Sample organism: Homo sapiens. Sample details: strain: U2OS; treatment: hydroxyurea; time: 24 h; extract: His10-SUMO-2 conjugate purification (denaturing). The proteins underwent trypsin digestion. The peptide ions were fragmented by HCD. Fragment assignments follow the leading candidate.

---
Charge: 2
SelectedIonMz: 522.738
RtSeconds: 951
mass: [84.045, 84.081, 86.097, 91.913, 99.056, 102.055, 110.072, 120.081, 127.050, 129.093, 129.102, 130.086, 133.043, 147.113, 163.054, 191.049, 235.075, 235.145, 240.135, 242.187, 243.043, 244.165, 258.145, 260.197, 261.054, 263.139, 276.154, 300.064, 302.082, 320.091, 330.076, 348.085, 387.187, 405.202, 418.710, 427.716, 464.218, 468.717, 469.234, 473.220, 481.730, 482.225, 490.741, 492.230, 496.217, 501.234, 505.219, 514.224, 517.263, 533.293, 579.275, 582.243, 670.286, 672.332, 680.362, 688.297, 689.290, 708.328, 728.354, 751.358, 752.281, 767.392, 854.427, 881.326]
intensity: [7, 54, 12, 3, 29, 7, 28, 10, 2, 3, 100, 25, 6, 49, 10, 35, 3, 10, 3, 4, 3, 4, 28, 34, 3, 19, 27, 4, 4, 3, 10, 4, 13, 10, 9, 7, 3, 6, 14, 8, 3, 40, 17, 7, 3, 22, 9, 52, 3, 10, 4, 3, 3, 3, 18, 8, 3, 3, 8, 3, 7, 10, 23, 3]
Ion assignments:
- y1 +K, 147.113
- y2 +E, 276.154
- y3 +E, 405.202
- y4 +K, 533.293
- y5 +F, 680.362
- y6 +S, 767.392
- y7 +S, 854.427
- y7(2+), 427.716
- b1 +(carb)-M(ox), 191.049
- y1-18, 129.102
- y1-17, 130.086
- y2-18, 258.145
- y3-18, 387.187
- y7-18(2+), 418.710
- a1, 163.054
- prec-64(2+), 490.741
- prec-17(2+), 514.224
- immonium E-18, 84.045
- immonium K-17, 84.081
- immonium E, 102.055
- immonium F, 120.081
Match: (carb)-M(ox)SSFKEEK
ID confidence: very strong, 99%
Chemical formula: C43H69N11O17S
Calculated monoisotopic mass: 1043.4594 Da
Intensity explained: 60%
Taxon: Homo sapiens
Precursor neutral mass: 1043.461 Da
Order not fixed by the main ion series: none